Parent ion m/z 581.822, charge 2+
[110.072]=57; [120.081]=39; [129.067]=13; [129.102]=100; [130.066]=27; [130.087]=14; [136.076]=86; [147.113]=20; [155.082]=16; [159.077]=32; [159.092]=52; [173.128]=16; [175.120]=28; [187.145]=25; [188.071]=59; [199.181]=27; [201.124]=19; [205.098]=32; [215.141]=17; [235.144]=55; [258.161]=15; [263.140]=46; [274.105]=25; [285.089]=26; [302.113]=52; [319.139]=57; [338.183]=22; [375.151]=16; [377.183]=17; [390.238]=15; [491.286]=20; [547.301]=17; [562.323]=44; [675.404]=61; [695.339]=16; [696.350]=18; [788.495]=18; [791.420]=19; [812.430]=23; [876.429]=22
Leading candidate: TGDTLLATVGSK, 0.99
Modifications: none | Formula: C49H87N13O19 | Calculated mass: 1161.6241 Da | Share of listed intensity explained: 28% | Cleavages seen: 8 of 11 | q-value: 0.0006 | Order taken from the database: T1-G2, V9-S11
Interpreted peaks:
[110.072]=57 <?>; [120.081]=39 <?>; [129.067]=13 <?>; [129.102]=100 <y1-H2O>; [130.066]=27 <?>; [130.087]=14 <y1-NH3>; [136.076]=86 <?>; [147.113]=20 <y1>; [155.082]=16 <?>; [159.077]=32 <b2>; [159.092]=52 <?>; [173.128]=16 <?>; [175.120]=28 <?>; [187.145]=25 <?>; [188.071]=59 <?>; [199.181]=27 <?>; [201.124]=19 <?>; [205.098]=32 <?>; [215.141]=17 <?>; [235.144]=55 <?>; [258.161]=15 <?>; [263.140]=46 <?>; [274.105]=25 <b3>; [285.089]=26 <?>; [302.113]=52 <?>; [319.139]=57 <?>; [338.183]=22 <?>; [375.151]=16 <b4>; [377.183]=17 <?>; [390.238]=15 <y4>; [491.286]=20 <y5>; [547.301]=17 <?>; [562.323]=44 <y6>; [675.404]=61 <y7>; [695.339]=16 <?>; [696.350]=18 <?>; [788.495]=18 <y8>; [791.420]=19 <?>; [812.430]=23 <?>; [876.429]=22 <?>

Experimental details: Enzymatic digestion was performed using trypsin. Tandem mass spectra were obtained on Q Exactive by means of HCD fragmentation.